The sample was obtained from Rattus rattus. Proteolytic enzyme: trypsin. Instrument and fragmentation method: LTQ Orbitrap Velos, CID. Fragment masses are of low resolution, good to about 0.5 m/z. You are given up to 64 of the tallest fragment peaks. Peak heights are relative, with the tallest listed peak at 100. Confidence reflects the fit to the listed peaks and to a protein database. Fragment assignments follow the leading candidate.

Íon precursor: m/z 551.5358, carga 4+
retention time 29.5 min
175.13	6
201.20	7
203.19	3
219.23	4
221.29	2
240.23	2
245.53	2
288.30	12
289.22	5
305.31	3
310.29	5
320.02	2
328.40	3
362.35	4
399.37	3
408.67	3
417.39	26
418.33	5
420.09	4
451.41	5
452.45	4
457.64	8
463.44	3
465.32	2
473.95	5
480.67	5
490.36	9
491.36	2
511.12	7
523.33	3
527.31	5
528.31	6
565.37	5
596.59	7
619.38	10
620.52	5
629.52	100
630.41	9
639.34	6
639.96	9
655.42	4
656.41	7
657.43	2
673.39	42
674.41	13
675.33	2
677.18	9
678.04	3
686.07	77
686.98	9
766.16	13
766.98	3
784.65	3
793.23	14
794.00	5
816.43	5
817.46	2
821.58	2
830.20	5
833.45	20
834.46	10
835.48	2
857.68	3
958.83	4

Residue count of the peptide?
Residues: 16.

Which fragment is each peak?
175.13: y1, 288.30: y2, 673.39: y5, 833.45: y6, 793.23: y13++, 857.68: y14++, 362.35: b1, 490.36: b2, 619.38: b3, 565.37: b8++, 629.52: b9++, 686.07: b10++, 766.16: b11++, 399.37: y3-H2O, 527.31: y4-H2O, 655.42: y5-H2O, 656.41: y5-NH3, 816.43: y6-NH3, 417.39: y3 or y6++, 491.36: b2 13C, 657.43: y5-NH3 13C, 674.41: y5 13C, 817.46: y6-NH3 13C, 834.46: y6 13C

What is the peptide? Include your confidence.
[iTRAQ8plex]-GQEPARADQLC[Carbamidomethyl]QQELR, 99%